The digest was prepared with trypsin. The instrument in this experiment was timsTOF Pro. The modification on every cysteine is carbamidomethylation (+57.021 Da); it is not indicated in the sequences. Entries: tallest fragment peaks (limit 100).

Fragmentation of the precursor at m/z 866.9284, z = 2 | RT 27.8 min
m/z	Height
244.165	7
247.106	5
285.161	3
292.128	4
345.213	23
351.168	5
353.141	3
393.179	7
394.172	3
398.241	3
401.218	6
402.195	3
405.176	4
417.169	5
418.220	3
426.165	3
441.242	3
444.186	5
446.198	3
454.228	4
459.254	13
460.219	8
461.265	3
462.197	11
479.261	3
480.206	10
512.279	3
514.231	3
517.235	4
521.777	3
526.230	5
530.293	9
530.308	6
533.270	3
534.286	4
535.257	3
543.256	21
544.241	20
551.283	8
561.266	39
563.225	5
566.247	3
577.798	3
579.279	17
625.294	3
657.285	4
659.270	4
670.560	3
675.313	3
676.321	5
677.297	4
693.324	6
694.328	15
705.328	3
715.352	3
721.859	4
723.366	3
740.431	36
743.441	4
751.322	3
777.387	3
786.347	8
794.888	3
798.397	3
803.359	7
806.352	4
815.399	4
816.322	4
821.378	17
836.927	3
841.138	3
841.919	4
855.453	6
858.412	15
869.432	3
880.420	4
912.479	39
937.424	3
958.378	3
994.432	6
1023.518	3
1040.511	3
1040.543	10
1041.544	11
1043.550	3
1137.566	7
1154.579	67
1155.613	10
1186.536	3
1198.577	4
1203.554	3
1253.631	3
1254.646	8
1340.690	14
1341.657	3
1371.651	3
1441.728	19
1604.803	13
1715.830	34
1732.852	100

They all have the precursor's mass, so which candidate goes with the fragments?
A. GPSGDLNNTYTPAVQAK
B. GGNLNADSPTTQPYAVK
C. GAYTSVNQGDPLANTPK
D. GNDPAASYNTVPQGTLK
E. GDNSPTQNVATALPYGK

C = GAYTSVNQGDPLANTPK. The b and y ion matches total 0 for A, 0 for B, 21 for C, 1 for D and 0 for E.

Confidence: secure, 99%
Fragment matches:
244.165,y2
345.213,y3
459.254,y4
530.293,y5
740.431,y7
855.453,y8
912.479,y9
1040.543,y10
1154.579,y11
577.798,y11^2
1253.631,y12
1340.690,y13
1441.728,y14
1604.803,y15
292.128,b3
393.179,b4
480.206,b5
579.279,b6
693.324,b7
821.378,b8
1203.554,b12
441.242,y4-H2O
512.279,y5-H2O
1023.518,y10-NH3
1137.566,y11-NH3
462.197,b5-H2O
561.266,b6-H2O
675.313,b7-H2O
803.359,b8-H2O
1186.536,b12-NH3
551.283,a6
858.412,parent-NH3^2
1732.852,parent
1041.544,y10 iso1